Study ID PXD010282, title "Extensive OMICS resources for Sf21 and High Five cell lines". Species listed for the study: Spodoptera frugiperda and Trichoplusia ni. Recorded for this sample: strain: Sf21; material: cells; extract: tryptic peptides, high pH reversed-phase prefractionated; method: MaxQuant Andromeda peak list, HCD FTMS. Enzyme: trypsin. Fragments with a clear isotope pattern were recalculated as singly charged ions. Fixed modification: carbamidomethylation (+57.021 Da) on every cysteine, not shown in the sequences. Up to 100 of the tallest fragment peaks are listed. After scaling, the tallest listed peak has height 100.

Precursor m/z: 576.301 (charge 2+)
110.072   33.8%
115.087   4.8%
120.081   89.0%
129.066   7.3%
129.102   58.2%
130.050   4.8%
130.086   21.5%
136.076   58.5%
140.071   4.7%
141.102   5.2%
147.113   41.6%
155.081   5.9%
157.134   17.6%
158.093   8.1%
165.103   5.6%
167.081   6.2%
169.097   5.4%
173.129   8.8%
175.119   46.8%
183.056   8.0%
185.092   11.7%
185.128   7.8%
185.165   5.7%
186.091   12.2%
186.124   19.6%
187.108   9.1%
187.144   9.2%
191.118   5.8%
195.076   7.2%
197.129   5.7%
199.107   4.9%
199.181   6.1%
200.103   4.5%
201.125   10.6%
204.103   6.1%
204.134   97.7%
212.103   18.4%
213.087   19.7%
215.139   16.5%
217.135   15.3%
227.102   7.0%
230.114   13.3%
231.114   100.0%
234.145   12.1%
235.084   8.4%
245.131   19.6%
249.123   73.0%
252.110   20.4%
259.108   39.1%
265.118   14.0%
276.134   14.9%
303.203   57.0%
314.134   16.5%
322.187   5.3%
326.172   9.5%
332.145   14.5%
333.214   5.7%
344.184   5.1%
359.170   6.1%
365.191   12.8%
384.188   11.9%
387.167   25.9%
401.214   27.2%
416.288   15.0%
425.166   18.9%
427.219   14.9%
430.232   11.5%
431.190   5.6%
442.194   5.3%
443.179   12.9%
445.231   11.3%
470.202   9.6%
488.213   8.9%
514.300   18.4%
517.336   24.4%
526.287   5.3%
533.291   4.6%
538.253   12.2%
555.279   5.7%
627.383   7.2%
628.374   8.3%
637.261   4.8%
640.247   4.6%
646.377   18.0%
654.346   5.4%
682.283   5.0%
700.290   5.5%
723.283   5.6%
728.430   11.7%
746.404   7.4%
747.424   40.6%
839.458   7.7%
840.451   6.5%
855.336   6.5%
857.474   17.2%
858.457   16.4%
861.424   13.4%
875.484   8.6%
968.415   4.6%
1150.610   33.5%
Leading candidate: EFQTETLVGK (secure)
PTMs: none
Chemical formula: C51H82N12O18
Share of listed intensity explained: 44%
Cleavages seen: 8 of 9
Protein's organism: Spodoptera frugiperda
Observed mass: 1150.587 Da
Order not fixed by the main ion series: E1-F2
Marked peaks: 120.081 imm. F; 129.102 y1-H2O+; 130.086 y1-NH3+; 147.113 y1+; 186.124 y2-H2O+; 187.108 y2-NH3+; 204.134 y2+; 249.123 a2+; 259.108 b2-H2O+; 303.203 y3+; 314.134 internal TET-H2O; 326.172 internal ETL-H2O; 332.145 internal TET; 344.184 internal ETL; 387.167 b3-H2O+; 416.288 y4+; 445.231 internal TETL; 488.213 b4-H2O+; 517.336 y5+; 646.377 y6+; 747.424 y7+; 857.474 y8-H2O+; 858.457 y8-NH3+; 875.484 y8+